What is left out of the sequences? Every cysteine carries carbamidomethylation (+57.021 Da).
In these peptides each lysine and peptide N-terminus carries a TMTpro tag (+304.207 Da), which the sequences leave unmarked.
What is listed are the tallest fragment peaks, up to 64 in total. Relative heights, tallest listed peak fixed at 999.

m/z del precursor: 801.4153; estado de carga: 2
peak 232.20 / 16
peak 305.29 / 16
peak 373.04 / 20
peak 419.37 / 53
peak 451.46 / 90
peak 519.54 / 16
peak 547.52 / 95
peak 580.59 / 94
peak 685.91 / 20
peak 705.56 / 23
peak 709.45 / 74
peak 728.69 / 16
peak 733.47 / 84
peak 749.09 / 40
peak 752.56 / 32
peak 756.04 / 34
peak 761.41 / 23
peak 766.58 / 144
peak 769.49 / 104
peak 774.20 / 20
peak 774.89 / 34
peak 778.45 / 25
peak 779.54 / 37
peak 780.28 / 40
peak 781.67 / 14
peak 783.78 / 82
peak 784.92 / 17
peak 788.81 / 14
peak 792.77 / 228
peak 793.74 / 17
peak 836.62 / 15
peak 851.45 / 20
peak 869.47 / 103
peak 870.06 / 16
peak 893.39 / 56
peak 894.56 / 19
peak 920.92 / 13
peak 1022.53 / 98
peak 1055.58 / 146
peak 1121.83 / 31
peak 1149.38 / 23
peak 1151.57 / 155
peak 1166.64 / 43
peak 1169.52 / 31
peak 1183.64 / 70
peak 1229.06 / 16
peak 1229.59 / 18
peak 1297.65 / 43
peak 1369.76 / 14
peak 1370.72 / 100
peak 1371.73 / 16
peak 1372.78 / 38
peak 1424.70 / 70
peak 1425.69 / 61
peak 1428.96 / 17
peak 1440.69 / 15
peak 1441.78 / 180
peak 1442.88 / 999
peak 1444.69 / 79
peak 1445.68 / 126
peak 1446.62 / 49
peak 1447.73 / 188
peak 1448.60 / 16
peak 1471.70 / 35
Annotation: y1 +K at 451.46 | y2 +E at 580.59 | y3 +E at 709.45 | y4 +C at 869.47 | y5 +W at 1055.58 | y6 +Q at 1183.64 | b1 +N at 419.37 | b2 +Q at 547.52 | b3 +W at 733.47 | b4 +C at 893.39 | b5 +E at 1022.53 | b6 +E at 1151.57 | y4-H2O at 851.45 | y6-NH3 at 1166.64 | a3 at 705.56 | parent-H2O 2+ at 792.77 | b4 M+1 at 894.56
Ranked matches:
1) NQWCEEK | high, 99%
Mods: only the fixed ones
Intensity explained: 33%
Bond coverage: 6 of 6
Protein match: S-phase kinase-associated protein 1 (Skp1, Q9WTX5)
Measured neutral mass: 1600.816 Da
Cleavage: one end was not made by the enzyme
Order not shown by the fragments: none

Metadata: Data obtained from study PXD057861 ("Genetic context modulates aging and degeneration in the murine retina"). In terms of species, the sample is from Mus musculus. Sample conditions: material: retina; mixed conditions: nine mouse strains at 4, 12 and 18 months, both sexes, plus pooled carrier channel. Digestion was done with trypsin. Recorded with CID fragmentation (instrument: Orbitrap Eclipse). Fragments were measured at unit resolution, so match them within 0.5 m/z.